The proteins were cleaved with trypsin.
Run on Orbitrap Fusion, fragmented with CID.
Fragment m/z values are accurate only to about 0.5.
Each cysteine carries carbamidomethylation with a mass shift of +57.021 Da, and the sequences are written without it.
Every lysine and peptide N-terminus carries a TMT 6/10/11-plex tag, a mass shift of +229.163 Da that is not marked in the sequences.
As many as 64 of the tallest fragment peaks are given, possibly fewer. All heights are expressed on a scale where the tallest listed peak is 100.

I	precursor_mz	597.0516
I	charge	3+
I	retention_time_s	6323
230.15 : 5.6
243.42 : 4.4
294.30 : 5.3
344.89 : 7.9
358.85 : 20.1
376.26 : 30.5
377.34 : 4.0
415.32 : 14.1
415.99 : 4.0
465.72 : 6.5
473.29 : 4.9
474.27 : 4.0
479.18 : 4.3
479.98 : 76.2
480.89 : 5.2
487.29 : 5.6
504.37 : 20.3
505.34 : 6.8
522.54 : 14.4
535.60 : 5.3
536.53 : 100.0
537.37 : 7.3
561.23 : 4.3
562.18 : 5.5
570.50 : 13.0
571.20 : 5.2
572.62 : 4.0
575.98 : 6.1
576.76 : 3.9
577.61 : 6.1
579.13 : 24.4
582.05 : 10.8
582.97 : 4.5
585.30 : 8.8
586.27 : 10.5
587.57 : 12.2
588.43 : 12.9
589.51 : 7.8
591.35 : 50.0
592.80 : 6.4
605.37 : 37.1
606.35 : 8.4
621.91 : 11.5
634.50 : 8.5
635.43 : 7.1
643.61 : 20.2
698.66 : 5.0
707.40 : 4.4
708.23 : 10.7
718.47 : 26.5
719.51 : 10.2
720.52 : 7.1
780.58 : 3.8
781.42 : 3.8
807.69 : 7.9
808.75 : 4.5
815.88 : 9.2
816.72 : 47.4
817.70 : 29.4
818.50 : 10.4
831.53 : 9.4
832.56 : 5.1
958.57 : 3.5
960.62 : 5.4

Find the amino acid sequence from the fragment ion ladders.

The 3+ precursor ion, m/z 597.0516, has neutral mass 1788.133 Da.

Here is the y series, read from the C-terminus and starting from water plus a proton (19.018):
y1 376.26: +357.24 = K(+229.16)
y2 504.37: +128.11 = Q
y3 605.37: +101.00 = T
y4 718.47: +113.10 = L/I
y5 831.53: +113.06 = L/I
y6 960.62: +129.09 = E
Step from the final y ion to the whole peptide (MH+): 828.52 = an open gap

b ladder (N-terminus first), start = proton (1.007):
b1 587.57: +586.56 = K(+229.16) with the terminal +229.16
b(n) 958.57: +371.00 = an open gap

Across the two ladders, b 587.57 to the complement of y 960.62: 241.96 = a mass that would fit E + L/I, or N + Q

The steps fix K<gap 241.96>ELLTQK, where a mass stands for residues that they leave open. I and L are not distinguished.

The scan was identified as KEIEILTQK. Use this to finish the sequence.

241.96 Da is EI, whose residues add up to 242.127.
Its calculated mass is 1788.133 Da, and the precursor gives 1788.133.

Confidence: almost certain, 99%
Assignments: 358.85 b(2) 2+, 376.26 y(1), 377.34 y(1) M+1, 415.32 b(3) 2+, 479.98 b(4) 2+, 487.29 y(2)-NH3, 504.37 y(2), 505.34 y(2) M+1, 536.53 b(5) 2+, 587.57 b(1), 588.43 y(3)-NH3, 591.35 p-H2O 3+, 605.37 y(3), 606.35 y(3) M+1, 634.50 b(7)-H2O 2+, 643.61 b(7) 2+, 707.40 b(8) 2+, 718.47 y(4), 719.51 y(4) M+1, 831.53 y(5), 832.56 y(5) M+1, 958.57 b(4), 960.62 y(6)